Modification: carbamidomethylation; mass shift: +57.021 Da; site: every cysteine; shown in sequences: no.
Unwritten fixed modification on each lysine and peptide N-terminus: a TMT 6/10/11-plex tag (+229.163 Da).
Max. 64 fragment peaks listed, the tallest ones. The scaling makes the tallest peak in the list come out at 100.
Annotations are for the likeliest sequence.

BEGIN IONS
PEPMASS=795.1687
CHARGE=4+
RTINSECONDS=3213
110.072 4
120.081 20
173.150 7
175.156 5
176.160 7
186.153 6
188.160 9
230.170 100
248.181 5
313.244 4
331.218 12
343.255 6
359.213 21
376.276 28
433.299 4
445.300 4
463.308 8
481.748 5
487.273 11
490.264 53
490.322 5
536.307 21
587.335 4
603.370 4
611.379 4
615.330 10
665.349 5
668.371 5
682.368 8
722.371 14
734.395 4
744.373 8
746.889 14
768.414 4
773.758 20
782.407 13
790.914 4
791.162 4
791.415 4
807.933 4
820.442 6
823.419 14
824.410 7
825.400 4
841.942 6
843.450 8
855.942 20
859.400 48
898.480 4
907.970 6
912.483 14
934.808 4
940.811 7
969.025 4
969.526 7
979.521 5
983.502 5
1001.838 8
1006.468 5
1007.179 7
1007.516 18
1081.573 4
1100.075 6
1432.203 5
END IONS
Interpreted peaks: 376.276 y1 +K | 536.307 y2 +C | 665.349 y3 +E | 722.371 y4 +G | 823.419 y5 +T | 979.521 y6 +R | 490.264 y6(2+) | 734.395 y10(2+) | 807.933 y11(2+) +F | 843.450 y12(2+) +A | 907.970 y13(2+) +E | 773.758 y15(3+) +FK | 359.213 b1 +E | 487.273 b2 +Q | 615.330 b3 +Q | 744.373 b4 +E | 859.400 b5 +D | 1006.468 b6 +F | 682.368 b7(2+) +K | 746.889 b8(2+) +E | 782.407 b9(2+) +A | 855.942 b10(2+) +F | 912.483 b11(2+) +L | 969.025 b12(2+) +L | 1100.075 b14(2+) +FD | 934.808 b19(3+) | 481.748 y6-17(2+) | 331.218 a1 | 587.335 a3 | 790.914 parent-17(4+) | 120.081 F immonium | 230.170 intact tag | 791.162 parent-17(4+) isotope | 791.415 parent-17(4+) 2nd isotope | 969.526 b12(2+) isotope
Match: EQQEDFKEAFLLFDRTGECK [99%]
Elemental formula: C133[13C]12H224N31[15N]3O43S
Calculated mass: 3176.6421 Da
Share of listed intensity explained: 75%
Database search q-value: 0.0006
Precursor neutral mass: 3176.646 Da
Order not fixed by the main ion series: F13-D14

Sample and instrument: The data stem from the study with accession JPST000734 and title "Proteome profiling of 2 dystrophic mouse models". The sample comes from Mus musculus. Conditions of this sample: strain: C57BL/6 background; material: tibialis anterior muscle; health: mixed: healthy and Duchenne muscular dystrophy models; time: 16 weeks of age; multiplexed genotypes: wild type, mdx, mdx52 (3 mice each); fraction: IEF fraction 38. Cleavage enzyme: trypsin. Acquisition details: instrument Q Exactive, fragmentation HCD.